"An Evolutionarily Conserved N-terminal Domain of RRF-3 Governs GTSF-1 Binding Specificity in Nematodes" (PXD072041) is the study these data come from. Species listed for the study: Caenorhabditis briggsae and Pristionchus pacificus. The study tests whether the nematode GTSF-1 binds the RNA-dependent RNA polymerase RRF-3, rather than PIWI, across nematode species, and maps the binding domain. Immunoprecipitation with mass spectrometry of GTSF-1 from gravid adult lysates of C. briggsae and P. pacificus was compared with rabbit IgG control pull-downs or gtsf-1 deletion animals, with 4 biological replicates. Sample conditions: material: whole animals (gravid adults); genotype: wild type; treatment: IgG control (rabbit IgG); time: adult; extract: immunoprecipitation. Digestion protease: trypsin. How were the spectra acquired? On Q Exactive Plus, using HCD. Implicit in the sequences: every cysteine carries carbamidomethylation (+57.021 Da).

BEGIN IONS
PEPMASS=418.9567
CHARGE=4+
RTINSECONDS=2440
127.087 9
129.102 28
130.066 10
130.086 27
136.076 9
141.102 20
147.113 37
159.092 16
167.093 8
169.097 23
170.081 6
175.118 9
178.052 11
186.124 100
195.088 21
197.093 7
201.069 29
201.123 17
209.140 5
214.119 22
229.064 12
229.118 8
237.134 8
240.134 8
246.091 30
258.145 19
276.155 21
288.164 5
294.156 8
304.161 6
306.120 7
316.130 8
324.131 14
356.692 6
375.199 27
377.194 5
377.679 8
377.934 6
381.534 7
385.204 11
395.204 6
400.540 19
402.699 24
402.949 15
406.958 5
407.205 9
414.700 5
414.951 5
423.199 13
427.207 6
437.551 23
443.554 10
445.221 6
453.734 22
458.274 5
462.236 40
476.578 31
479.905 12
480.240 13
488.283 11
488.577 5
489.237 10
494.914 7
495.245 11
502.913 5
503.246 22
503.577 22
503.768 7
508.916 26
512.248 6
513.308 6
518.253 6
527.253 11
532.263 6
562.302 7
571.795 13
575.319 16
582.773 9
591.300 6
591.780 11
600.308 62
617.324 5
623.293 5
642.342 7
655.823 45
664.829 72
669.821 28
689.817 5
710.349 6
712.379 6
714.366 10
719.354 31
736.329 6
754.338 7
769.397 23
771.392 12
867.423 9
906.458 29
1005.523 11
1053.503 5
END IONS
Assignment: MNVEGHVHGHIWEK
Confidence: 0.99
Calculated mass: 1671.7940 Da; Explained intensity: 59%; Cleavages seen: 12 of 13; Order not shown by the fragments: M1-N2
Assignments:
129.102  y1-H2O
130.086  y1-NH3
147.113  y1
159.092  Imm-W
167.093  int. GH-CO
186.124  int. NV-CO
195.088  int. GH
201.123  int. VE-CO
209.140  int. HV-CO
214.119  int. NV
229.064  b2-NH3
229.118  int. VE
237.134  int. HV
246.091  b2
258.145  y2-H2O
276.155  y2
288.164  y4^2+
294.156  int. GHV
306.120  int. EGH-H2O
316.130  int. WE
324.131  int. EGH
356.692  y5^2+
381.534  y9^3+
385.204  y6^2+
400.540  y10^3+
414.700  parent-NH3^4+
414.951  parent-NH3^4+ isotope
423.199  int. VEGH
443.554  y11^3+
445.221  y7-NH3^2+
453.734  y7^2+
462.236  y3
476.578  y12^3+
571.795  y9^2+
575.319  y4
591.300  y10-H2O^2+
600.308  y10^2+
655.823  y11-H2O^2+
664.829  y11^2+
712.379  y5
714.366  y12^2+
769.397  y6
906.458  y7
1005.523  y8